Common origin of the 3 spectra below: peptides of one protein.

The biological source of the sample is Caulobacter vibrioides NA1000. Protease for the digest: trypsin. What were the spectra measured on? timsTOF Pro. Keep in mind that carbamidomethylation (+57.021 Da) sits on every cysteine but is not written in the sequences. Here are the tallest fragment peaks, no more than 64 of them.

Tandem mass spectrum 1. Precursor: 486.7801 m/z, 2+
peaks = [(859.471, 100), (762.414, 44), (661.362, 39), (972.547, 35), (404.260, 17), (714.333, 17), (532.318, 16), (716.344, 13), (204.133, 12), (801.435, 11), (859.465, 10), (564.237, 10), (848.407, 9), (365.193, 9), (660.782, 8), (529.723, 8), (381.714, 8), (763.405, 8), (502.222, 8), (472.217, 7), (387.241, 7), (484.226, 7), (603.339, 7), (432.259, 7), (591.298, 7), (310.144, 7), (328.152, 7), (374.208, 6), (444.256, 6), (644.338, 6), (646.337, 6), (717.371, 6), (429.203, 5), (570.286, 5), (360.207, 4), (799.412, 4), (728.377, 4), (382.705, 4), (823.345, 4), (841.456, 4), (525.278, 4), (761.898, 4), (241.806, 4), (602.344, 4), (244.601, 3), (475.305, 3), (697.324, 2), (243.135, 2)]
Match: IPTEGAKTR
Confidence: 99%
Annotation: {"int PTE": 328.152, "y7^2": 381.714, "y3-NH3": 387.241, "y3": 404.260, "y4": 475.305, "y5": 532.318, "y6-NH3": 644.338, "y6": 661.362, "y7": 762.414, "y8-H2O": 841.456, "y8": 859.465, "p": 972.547}

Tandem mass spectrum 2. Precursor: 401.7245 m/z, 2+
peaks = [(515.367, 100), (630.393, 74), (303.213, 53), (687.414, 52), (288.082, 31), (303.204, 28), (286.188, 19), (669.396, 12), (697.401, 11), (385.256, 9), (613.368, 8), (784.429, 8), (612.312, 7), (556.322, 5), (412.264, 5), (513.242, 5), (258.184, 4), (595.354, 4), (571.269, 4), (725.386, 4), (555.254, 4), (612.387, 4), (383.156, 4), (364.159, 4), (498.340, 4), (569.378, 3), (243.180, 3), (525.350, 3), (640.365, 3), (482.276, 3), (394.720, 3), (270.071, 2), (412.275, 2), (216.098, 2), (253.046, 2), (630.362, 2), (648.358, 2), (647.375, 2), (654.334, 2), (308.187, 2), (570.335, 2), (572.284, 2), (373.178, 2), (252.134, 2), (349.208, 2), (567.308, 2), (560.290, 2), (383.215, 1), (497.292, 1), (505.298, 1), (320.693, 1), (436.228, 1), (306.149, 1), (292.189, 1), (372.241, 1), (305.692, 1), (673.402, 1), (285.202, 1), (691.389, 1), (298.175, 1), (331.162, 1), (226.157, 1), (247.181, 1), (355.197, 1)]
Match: DGDLVKR
Confidence: 98%
Annotation: {"y4^2": 258.184, "b3-H2O": 270.071, "y2-H2O": 285.202, "y2-NH3": 286.188, "b3": 288.082, "y2": 303.213, "b4-H2O": 383.156, "y3-NH3": 385.256, "y4-NH3": 498.340, "y4": 515.367, "y5-H2O": 612.387, "y5-NH3": 613.368, "y5": 630.393, "y6-H2O": 669.396, "y6": 687.414}

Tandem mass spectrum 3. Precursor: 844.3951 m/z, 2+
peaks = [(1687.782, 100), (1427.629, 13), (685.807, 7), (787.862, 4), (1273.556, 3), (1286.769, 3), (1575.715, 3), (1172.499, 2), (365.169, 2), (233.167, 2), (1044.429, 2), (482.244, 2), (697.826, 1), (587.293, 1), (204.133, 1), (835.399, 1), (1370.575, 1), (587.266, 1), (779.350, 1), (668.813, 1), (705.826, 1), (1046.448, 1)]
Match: IFGPTKDYECLCGK
Confidence: 99%
Annotation: {"y2": 204.133, "a2": 233.167, "y11^2": 685.807, "y13-NH3^2": 779.350, "y13^2": 787.862, "p-H2O^2": 835.399, "y8": 1044.429, "y9": 1172.499, "y10": 1273.556, "y12": 1427.629, "p": 1687.782}

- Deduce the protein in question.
  DNA-directed RNA polymerase subunit beta' (rpoC, Q9AAU1).

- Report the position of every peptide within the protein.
  IFGPTKDYECLCGK (62-75), DGDLVKR (1000-1006), IPTEGAKTR (1115-1123).

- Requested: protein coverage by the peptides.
  Coverage: 30 of 1396 residues, 2%.